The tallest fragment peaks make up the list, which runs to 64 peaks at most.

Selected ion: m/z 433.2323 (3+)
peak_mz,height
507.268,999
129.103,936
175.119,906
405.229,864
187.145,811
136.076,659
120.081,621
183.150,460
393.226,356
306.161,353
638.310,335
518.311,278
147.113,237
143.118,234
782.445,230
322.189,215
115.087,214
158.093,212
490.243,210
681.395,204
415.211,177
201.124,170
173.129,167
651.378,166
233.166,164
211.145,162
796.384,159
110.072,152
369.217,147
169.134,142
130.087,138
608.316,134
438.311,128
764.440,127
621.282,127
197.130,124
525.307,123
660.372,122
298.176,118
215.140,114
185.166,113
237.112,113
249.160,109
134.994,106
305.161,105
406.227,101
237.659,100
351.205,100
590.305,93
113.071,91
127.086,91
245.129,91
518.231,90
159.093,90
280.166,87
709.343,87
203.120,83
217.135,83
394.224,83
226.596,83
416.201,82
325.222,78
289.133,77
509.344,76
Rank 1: YKPISAMNAFR
Probability: 0.98
Next best: none in contention
PTMs: none
Theoretical neutral mass: 1296.6649 Da
Mass error: +7.8 ppm
Intensity explained: 38%
Backbone bonds with an ion: 7 of 10
Order not shown by the fragments: Y1-I4
Labelled peaks: 120.081 -> immonium F; 136.076 -> immonium Y; 158.093 -> y1-NH3; 175.119 -> y1; 280.166 -> internal PIS-H2O; 298.176 -> internal PIS; 305.161 -> y2-NH3; 322.189 -> y2; 369.217 -> internal PISA; 393.226 -> y3; 490.243 -> y4-NH3; 507.268 -> y4; 621.282 -> y5-NH3; 638.310 -> y5; 660.372 -> b6; 709.343 -> y6; 796.384 -> y7
Probably co-isolated: KPVIAGDTLVMR, 3+, precursor 433.92. Ions: 306.161 -> y2; 325.222 -> b3; 405.229 -> y3; 438.311 -> b4; 509.344 -> b5; 518.311 -> y4; 681.395 -> b7; 782.445 -> b8

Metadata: Sampled organism(s): Arabidopsis thaliana. Sample details: strain: Col-0; genotype: wild type; treatment: 15N metabolic labelling. The protein sample was treated with trypsin for digestion. Instrument: Orbitrap Exploris 240, HCD.